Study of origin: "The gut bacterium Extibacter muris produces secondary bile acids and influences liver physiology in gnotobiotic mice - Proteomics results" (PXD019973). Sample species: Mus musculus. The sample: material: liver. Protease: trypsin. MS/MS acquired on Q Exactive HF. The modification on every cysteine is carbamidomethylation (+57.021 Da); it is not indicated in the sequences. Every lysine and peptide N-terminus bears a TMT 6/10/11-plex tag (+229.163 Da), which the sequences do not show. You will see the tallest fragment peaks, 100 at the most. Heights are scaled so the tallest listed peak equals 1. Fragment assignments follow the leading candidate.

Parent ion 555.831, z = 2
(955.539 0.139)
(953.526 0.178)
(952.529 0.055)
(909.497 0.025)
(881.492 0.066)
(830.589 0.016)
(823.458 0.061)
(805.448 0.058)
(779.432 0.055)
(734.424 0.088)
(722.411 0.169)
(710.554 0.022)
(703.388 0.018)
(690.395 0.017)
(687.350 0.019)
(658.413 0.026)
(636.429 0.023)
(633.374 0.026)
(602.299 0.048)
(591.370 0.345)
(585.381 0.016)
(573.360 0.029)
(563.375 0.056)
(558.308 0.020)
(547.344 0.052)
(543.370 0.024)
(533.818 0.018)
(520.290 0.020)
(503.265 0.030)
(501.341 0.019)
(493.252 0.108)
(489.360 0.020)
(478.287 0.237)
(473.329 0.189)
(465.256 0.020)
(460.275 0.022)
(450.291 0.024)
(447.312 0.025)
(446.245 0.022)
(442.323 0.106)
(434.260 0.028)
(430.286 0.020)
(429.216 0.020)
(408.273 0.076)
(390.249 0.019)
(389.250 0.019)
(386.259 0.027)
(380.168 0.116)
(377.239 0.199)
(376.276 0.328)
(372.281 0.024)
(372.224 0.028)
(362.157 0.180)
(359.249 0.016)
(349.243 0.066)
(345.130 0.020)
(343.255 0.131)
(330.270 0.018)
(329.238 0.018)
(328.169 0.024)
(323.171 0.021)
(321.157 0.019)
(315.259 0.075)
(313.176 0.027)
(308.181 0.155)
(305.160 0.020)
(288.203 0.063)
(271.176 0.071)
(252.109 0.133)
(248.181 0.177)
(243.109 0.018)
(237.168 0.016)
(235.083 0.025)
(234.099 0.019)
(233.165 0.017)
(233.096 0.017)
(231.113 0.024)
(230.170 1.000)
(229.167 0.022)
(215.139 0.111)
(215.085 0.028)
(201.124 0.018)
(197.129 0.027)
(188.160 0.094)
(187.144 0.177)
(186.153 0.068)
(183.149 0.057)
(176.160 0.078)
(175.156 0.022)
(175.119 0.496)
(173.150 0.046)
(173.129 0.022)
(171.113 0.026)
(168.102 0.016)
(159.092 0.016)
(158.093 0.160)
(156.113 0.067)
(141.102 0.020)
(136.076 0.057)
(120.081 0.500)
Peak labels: 175.12 -> y1 +R | 288.20 -> y2 +L | 389.25 -> y3 +T | 520.29 -> y4 +M | 633.37 -> y5 +L | 734.42 -> y6 +T | 377.24 -> b1 +F | 478.29 -> b2 +T | 591.37 -> b3 +L | 722.41 -> b4 +M | 823.46 -> b5 +T | 158.09 -> y1-NH3 | 271.18 -> y2-NH3 | 372.22 -> y3-NH3 | 503.27 -> y4-NH3 | 460.28 -> b2-H2O | 573.36 -> b3-H2O | 805.45 -> b5-H2O | 349.24 -> a1 | 450.29 -> a2 | 563.38 -> a3 | 120.08 -> imm. F | 230.17 -> whole tag
ID: FTLMTLR 99%
Molecular formula: C48[13C]4H88N11[15N]O12S | Share of listed intensity explained: 48% | Backbone bonds with an ion: 6 of 6 | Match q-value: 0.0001